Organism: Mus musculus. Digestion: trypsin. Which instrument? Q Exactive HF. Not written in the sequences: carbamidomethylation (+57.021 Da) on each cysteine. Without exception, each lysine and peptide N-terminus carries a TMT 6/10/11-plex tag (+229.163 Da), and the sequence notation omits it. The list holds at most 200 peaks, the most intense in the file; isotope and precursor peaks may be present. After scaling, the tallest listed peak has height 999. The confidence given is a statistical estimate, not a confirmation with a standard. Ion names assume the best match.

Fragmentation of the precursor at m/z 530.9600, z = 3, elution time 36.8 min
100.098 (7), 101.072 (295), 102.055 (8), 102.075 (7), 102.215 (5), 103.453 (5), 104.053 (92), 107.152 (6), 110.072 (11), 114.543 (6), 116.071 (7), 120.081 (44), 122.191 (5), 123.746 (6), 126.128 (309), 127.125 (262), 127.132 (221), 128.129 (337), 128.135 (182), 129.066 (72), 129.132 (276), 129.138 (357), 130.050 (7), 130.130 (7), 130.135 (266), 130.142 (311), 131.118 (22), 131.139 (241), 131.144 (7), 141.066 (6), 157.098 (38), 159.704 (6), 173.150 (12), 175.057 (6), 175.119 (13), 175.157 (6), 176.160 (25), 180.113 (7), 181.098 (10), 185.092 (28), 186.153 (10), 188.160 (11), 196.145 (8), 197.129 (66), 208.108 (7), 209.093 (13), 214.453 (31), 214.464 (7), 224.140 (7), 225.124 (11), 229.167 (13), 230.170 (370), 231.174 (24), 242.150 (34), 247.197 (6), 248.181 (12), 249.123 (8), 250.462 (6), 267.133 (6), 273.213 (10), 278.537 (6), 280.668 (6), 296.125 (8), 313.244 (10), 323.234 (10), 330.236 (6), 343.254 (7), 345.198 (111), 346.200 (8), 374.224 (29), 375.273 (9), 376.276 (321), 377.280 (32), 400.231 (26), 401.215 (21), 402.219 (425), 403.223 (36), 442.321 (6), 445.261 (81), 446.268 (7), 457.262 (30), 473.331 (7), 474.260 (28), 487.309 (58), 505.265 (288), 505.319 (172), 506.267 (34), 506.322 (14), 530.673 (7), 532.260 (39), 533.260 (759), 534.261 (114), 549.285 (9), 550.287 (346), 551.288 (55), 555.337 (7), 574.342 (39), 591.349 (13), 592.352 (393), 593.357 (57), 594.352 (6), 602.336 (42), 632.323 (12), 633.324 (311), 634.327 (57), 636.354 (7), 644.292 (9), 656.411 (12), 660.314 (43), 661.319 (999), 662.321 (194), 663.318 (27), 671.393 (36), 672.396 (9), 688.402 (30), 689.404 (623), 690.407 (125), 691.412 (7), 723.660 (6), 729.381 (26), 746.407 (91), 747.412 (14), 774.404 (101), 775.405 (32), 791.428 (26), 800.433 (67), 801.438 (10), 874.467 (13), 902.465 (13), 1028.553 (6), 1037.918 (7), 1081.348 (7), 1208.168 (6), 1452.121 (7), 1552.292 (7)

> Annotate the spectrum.
- 101.07: imm(Q)
- 102.06: imm(E)
- 102.08: imm(Q) isotope
- 104.05: imm(M)
- 126.13: reporter ion
- 127.13: reporter ion
- 127.13: reporter ion
- 128.13: reporter ion
- 128.14: reporter ion
- 129.13: reporter ion
- 129.14: reporter ion
- 130.13: reporter ion
- 130.14: reporter ion
- 130.14: reporter ion
- 131.14: reporter ion
- 131.14: reporter ion
- 157.10: int. PS-CO
- 185.09: int. PS
- 230.17: tag ion
- 231.17: tag ion isotope
- 242.15: int. QL
- 345.20: b(1)
- 346.20: b(1) isotope
- 374.22: a(2)
- 376.28: y(1)
- 377.28: y(1) isotope
- 400.23: y(5)-H2O++
- 402.22: b(2)
- 403.22: b(2) isotope
- 457.26: y(6)-NH3++
- 487.31: y(2)-H2O
- 505.27: a(3)
- 505.32: y(2)
- 506.27: a(3) isotope
- 506.32: y(2) isotope
- 533.26: b(3)
- 534.26: b(3) isotope
- 574.34: y(3)-H2O
- 592.35: y(3)
- 593.36: y(3) isotope
- 633.32: a(4)
- 634.33: a(4) isotope
- 644.29: b(4)-NH3
- 661.32: b(4)
- 662.32: b(4) isotope
- 671.39: y(4)-H2O
- 672.40: y(4)-H2O isotope
- 689.40: y(4)
- 690.41: y(4) isotope
- 691.41: y(4) 2nd isotope
- 746.41: a(5)
- 747.41: a(5) isotope
- 774.40: b(5)
- 775.41: b(5) isotope
- 800.43: y(5)-NH3
- 801.44: y(5)-NH3 isotope
- 874.47: a(6)
- 902.47: b(6)

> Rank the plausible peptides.
DGMQLQPSEK, probability 99%

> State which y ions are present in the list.
y1, y2, y3 and y4.

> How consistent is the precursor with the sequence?
m/z (calc) = 530.9569; error = +5.8 ppm.

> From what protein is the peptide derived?
Obscurin (Obscn, A2AAJ9), residues 2367 to 2376.